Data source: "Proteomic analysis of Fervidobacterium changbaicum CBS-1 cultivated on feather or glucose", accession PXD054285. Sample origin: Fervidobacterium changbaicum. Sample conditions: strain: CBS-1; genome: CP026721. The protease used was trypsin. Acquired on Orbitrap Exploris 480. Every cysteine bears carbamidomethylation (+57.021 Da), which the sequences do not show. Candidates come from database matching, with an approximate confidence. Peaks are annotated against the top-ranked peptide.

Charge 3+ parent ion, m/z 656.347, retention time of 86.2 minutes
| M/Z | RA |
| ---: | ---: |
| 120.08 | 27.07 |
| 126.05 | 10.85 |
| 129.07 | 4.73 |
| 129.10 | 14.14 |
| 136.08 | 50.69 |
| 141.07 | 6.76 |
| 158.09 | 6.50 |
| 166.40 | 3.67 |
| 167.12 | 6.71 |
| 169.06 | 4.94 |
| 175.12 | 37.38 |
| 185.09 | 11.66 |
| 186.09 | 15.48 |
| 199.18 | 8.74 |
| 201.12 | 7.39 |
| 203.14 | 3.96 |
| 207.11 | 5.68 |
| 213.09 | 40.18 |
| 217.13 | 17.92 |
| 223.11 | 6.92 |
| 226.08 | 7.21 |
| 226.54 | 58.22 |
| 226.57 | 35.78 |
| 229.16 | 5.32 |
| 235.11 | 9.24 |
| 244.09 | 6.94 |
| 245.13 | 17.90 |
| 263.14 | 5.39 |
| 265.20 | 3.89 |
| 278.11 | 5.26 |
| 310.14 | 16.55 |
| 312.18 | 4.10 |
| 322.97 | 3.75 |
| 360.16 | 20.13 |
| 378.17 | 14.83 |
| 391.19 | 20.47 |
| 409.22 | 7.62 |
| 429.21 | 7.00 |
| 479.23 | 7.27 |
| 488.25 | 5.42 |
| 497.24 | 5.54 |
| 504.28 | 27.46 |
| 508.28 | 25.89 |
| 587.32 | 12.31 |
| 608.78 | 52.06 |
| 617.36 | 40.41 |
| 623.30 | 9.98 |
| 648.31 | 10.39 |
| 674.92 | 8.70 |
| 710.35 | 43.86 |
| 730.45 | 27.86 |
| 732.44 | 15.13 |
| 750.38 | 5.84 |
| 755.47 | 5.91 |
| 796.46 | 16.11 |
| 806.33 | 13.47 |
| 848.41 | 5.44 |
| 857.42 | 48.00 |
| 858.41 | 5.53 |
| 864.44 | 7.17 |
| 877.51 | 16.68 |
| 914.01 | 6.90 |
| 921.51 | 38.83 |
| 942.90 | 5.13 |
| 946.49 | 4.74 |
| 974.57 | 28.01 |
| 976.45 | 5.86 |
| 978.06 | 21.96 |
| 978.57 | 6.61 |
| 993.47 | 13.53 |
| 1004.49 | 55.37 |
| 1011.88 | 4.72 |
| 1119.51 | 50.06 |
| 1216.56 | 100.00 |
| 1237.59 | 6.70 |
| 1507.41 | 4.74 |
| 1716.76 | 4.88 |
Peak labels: {"Imm-Y": 136.08, "y5": 617.36, "y1": 175.12, "y8": 974.57, "y6": 730.45, "y4": 504.28, "Imm-F": 120.08, "y3": 391.19, "y7": 877.51, "b8": 993.47, "b5": 587.32, "b10": 1237.59, "y1-NH3": 158.09, "b8-NH3": 976.45, "b6": 750.38, "b8(2+)": 497.24, "b4": 488.25}
Top hit: KMEVVYNEPFILITDR (confident)
Mods: none | Chemical formula: C90H143N21O26S | Calculated mass: 1966.0234 Da | Intensity explained: 26% | From protein: Chaperonin GroEL (groL, A0ABX5QTC8) | Position in protein: 208-223 | Measured neutral mass: 1966.019 Da | Termini: one end was not made by the enzyme | Stretches of unproven order: K1-V4, N7-E8, T14-D15